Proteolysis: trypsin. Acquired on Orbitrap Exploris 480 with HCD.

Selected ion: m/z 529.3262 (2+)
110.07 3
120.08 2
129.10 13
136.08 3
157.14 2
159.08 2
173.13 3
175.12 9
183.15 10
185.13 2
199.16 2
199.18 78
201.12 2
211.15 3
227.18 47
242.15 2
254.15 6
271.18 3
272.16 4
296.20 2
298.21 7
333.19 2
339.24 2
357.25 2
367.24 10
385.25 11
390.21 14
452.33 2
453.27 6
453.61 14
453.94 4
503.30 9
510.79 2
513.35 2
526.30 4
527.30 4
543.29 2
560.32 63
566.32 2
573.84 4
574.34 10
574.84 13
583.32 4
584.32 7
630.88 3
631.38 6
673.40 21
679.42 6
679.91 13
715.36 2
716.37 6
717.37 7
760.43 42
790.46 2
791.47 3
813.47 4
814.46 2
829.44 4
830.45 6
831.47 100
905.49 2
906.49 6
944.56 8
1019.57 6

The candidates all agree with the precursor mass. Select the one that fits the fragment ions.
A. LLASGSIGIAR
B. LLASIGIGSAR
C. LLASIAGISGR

B fits best.

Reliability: 0.99
Ion assignments:
175.12 → y1
333.19 → y3
390.21 → y4
503.30 → y5
560.32 → y6
673.40 → y7
760.43 → y8
831.47 → y9
944.56 → y10
227.18 → b2
298.21 → b3
543.29 → y6-NH3
813.47 → y9-H2O
367.24 → b4-H2O
199.18 → a2
157.14 → int(LA-CO)
159.08 → int(AS)
173.13 → int(SI-CO)
185.13 → int(LA)
201.12 → int(SI)
254.15 → int(LAS-H2O)
272.16 → int(LAS)